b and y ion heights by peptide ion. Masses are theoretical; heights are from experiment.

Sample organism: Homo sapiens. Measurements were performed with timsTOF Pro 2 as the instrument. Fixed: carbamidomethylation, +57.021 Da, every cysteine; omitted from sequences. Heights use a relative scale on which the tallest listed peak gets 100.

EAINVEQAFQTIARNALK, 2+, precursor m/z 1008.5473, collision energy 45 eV
• 201.087 / 67% "b2"
• 260.197 / 62% "y2"
• 331.234 / 48% "y3"
• 428.214 / 42% "b4"
• 445.277 / 40% "y4"
• 527.282 / 100% "b5"
• 601.378 / 14% "y5"
• 656.325 / 12% "b6"
• 672.415 / 47% "y6"
• 784.384 / 40% "b7"
• 785.499 / 31% "y7"
• 855.421 / 28% "b8"
• 886.547 / 53% "y8"
• 1002.489 / 27% "b9"
• 1014.605 / 27% "y9"
• 1130.548 / 27% "b10"
• 1161.674 / 15% "y10"
• 1231.595 / 6% "b11"
• 1232.711 / 16% "y11"
• 1360.770 / 27% "y12"
• 1489.812 / 32% "y13"

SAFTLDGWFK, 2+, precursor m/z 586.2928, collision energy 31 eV
• 294.181 / 3% "y2"
• 306.145 / 38% "b3"
• 407.193 / 32% "b4"
• 537.282 / 23% "y4"
• 635.304 / 8% "b6"
• 652.309 / 72% "y5"
• 765.393 / 34% "y6"
• 866.441 / 100% "y7"
• 1013.509 / 53% "y8"

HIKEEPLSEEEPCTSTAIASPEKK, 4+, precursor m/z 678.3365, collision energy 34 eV
• 251.150 / 44% "b2"
• 251.155 / 36% "y4²⁺"
• 275.208 / 11% "y2"
• 330.190 / 78% "y6²⁺"
• 367.695 / 78% "b6²⁺"
• 386.732 / 66% "y7²⁺"
• 422.250 / 42% "y8²⁺"
• 424.237 / 42% "b7²⁺"
• 467.753 / 81% "b8²⁺"
• 501.303 / 20% "y4"
• 508.288 / 31% "b4"
• 516.290 / 69% "y10²⁺"
• 532.275 / 27% "b9²⁺"
• 588.335 / 50% "y5"
• 596.796 / 41% "b10²⁺"
• 637.330 / 24% "b5"
• 659.372 / 45% "y6"
• 661.317 / 41% "b11²⁺"
• 695.356 / 100% "y13²⁺"
• 759.877 / 21% "y14²⁺"
• 772.456 / 50% "y7"
• 789.859 / 65% "b13²⁺"
• 824.398 / 40% "y15²⁺"
• 840.383 / 67% "b14²⁺"
• 843.493 / 27% "y8"
• 847.467 / 22% "b7"
• 883.899 / 11% "b15²⁺"
• 888.920 / 39% "y16²⁺"
• 932.436 / 50% "y17²⁺"
• 944.541 / 40% "y9"
• 1026.483 / 41% "b18²⁺"
• 1031.573 / 36% "y10"
• 1063.542 / 19% "b9"
• 1132.621 / 38% "y11"
• 1192.584 / 25% "b10"
• 1292.651 / 11% "y12"
• 1321.627 / 19% "b11"